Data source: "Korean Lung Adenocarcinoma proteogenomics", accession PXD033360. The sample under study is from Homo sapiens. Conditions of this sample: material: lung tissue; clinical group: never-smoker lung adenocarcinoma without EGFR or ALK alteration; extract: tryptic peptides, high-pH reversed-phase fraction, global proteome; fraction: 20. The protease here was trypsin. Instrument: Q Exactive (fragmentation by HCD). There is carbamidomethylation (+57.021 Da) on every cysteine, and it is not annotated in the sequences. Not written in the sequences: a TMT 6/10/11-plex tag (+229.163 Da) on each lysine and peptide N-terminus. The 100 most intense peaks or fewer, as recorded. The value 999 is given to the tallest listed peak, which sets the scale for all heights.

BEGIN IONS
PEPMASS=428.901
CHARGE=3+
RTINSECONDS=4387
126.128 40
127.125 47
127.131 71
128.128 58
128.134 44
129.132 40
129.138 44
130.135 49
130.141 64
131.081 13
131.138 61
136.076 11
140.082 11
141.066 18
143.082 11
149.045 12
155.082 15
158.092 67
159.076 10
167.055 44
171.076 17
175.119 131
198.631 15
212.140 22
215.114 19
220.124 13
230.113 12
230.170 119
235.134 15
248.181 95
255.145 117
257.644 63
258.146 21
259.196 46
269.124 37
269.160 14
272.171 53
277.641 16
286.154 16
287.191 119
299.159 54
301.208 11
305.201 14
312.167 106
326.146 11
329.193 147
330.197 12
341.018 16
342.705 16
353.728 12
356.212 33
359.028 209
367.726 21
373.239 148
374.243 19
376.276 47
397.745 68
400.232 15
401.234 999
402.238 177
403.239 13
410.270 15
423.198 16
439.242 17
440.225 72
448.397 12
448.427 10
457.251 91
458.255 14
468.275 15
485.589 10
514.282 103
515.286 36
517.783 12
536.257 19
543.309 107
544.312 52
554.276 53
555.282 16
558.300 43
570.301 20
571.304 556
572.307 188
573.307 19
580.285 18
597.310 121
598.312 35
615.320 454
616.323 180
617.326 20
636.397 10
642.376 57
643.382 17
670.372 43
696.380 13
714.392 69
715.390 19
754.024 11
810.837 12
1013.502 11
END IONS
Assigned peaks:
- b_2, 401.23
- b_4, 571.30
- y_6, 615.32
- b_4 13C, 572.31
- y_6 13C, 616.32
- b_2 13C, 402.24
- a_2, 373.24
- y_3, 329.19
- y_1, 175.12
- y_6-H2O, 597.31
- b_1, 287.19
- cleaved tag, 230.17
- y_2-NH3, 255.15
- a_4, 543.31
- y_3-NH3, 312.17
- b_3, 514.28
- y_4, 457.25
- y_4-NH3, 440.23
- reporter, 127.13
- y_7, 714.39
- y_1-NH3, 158.09
- reporter, 130.14
- reporter, 131.14
- reporter, 128.13
- a_5, 642.38
- y_6-H2O^2+, 299.16
- b_4-NH3, 554.28
- y_2, 272.17
- a_4 13C, 544.31
- reporter, 130.14
- reporter, 127.13
- a_1, 259.20
- reporter, 128.13
- reporter, 129.14
- b_5, 670.37
- y_5, 558.30
- reporter, 126.13
- reporter, 129.13
- b_3 13C, 515.29
- y_6-H2O 13C, 598.31
- internal VGT, 258.15
- y_6 13C2, 617.33
- y_7 13C, 715.39
- b_4 13C2, 573.31
- a_2 13C, 374.24
- internal GT-H2O, 141.07
- y_4-H2O, 439.24
- internal P[+15.9949]G, 171.08
- a_5 13C, 643.38
- b_4-NH3 13C, 555.28
- internal GP, 155.08
- y_4 13C, 458.26
- internal GT-CO, 131.08
- b_2 13C2, 403.24
- y_7-H2O, 696.38
- internal TQ, 230.11
- y_3 13C, 330.20
- internal P[+15.9949]G-CO, 143.08
- internal GT, 159.08
Leading candidate: GNP[+15.9949]GVGTQGPR (good)
PTMs: oxidation on P3
Chemical formula: C50[13C]4H90N17[15N]O18
Calculated mass: 1283.6785 Da
Share of listed intensity explained: 83%
Bonds covered: 10 of 10
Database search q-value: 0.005
From protein: Collagen alpha-1(XIV) chain (COL14A1, Q05707)
Residues: 1702-1712
Order not shown by the fragments: none